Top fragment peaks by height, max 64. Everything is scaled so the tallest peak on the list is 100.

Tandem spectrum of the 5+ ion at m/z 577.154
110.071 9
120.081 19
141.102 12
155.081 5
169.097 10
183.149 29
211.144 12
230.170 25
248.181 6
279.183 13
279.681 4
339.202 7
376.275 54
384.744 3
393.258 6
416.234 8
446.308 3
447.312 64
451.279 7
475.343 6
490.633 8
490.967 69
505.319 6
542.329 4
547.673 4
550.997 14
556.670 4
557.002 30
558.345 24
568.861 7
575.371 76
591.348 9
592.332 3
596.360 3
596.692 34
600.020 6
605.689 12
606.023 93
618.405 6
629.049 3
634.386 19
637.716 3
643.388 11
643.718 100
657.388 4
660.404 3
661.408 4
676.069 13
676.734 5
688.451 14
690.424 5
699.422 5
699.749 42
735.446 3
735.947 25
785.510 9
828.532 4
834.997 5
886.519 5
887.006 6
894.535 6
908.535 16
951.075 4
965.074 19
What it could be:
1) [+229.1629]-AN[+0.9840]AGK[+229.1629]PK[+229.1629]DPTFIPAPIQAK[+229.1629] (0.98)
Matched intensity: 76%
Bonds covered: 12 of 18
Protein match: Angiotensinogen (AGT, P01019)
Location: 48-66
Organism: Homo sapiens
Explained peaks:
120.081 → F immonium
141.102 → PA-CO internal
169.097 → PA internal
183.149 → IP-CO internal
211.144 → IP internal
230.170 → cleaved tag
339.202 → PIQ internal
376.275 → y1
384.744 → y5-NH3²⁺
393.258 → y5²⁺
416.234 → b2
447.312 → y2
451.279 → b5²⁺
490.967 → b8³⁺
557.002 → b10³⁺
558.345 → y3-NH3
575.371 → y3
606.023 → b11³⁺
643.718 → b12³⁺
676.069 → b13³⁺
688.451 → y4
699.749 → b14³⁺
735.947 → b8²⁺
785.510 → y5
834.997 → b10²⁺
908.535 → b11²⁺
965.074 → b12²⁺

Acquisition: The sample material stems from Homo sapiens. Cleavage enzyme: trypsin. Instrument and fragmentation method: Orbitrap Exploris 480, HCD.